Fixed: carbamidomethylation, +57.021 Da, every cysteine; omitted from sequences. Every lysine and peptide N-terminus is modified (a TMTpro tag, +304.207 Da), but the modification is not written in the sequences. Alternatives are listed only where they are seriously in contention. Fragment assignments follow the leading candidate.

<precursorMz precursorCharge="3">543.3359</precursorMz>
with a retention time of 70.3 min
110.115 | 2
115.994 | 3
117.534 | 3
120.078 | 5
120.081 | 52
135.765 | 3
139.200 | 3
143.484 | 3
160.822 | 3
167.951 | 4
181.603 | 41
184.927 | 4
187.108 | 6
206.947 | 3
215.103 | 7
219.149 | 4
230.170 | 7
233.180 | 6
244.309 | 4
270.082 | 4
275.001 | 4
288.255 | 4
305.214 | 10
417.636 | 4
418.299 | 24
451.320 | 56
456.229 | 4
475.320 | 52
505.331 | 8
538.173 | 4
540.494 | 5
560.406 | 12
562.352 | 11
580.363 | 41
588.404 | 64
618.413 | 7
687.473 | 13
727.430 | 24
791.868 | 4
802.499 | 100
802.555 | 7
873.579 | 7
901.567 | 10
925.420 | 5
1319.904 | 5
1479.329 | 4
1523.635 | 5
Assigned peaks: y1 +K 451.320; y2 +E 580.363; y3 +F 727.430; b1 +L 418.299; b2 +G 475.320; b3 +I 588.404; b4 +V 687.473; b5 +D 802.499; b6 +V 901.567; y2-H2O 562.352; a3 560.406; a6 873.579; int VD-CO 187.108; int VD 215.103; Imm-F 120.081; cleaved tag 305.214
Assignment: LGIVDVFEK [near certain, 99%]
Mods: only the fixed ones
Elemental formula: C64[13C]14H128N12[15N]4O20
Calculated mass: 1626.9842 Da
Share of listed intensity explained: 74%
Bonds covered: 8 of 8
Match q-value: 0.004
Protein match: R86 (Serpinb9b, Q9DAV6)
Species: Mus musculus
Measured neutral mass: 1626.986 Da
Cleavage: one end was not made by the enzyme

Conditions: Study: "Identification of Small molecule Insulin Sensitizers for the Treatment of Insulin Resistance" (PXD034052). Organism: Mus musculus. The study develops a luminescence-based high-throughput assay for GLUT4 translocation and identifies a small-molecule insulin sensitizer that acts through Unc119 proteins, independently of PPAR. Proteomics samples were TMTpro 16-plex labelled, pooled and fractionated, so each run holds a mix of conditions. Sample conditions: multiplex: pooled TMTpro-16plex channels of mixed experimental conditions. Proteolysis: trypsin. Instrument = Orbitrap Eclipse; fragmentation = HCD.